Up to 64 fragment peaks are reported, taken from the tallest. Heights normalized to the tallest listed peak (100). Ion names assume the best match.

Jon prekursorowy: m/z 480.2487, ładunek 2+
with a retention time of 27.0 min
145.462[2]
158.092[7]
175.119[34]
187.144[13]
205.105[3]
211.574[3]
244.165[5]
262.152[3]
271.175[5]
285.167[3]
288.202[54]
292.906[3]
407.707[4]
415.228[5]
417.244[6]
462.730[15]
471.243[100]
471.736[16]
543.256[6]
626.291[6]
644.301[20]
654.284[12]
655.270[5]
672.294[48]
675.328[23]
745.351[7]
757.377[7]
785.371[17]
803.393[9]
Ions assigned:
- y1-NH3, 158.09
- y1, 175.12
- y2-NH3, 271.18
- b2, 285.17
- y2, 288.20
- y6-NH3 2+, 407.71
- y3, 417.24
- p-H2O 2+, 471.24
- p-NH3 2+, 471.74
- b4, 543.26
- a5, 644.30
- b5-H2O, 654.28
- b5-NH3, 655.27
- b5, 672.29
- y5, 675.33
- b6, 785.37
Top hit: QREEELR
Estimated confidence: highly likely, 95%
Elemental formula: C38H66N14O15; Precursor error: -0.4 ppm; Explained intensity: 82%; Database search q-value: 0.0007; Observed mass: 958.483 Da; Residues whose order the peaks leave open: Q1-R2

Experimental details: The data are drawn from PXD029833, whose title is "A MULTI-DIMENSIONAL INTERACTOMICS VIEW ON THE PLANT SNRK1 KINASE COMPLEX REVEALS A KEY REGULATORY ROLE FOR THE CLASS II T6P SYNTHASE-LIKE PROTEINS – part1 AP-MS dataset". The sample derives from Arabidopsis thaliana. Enzyme: trypsin.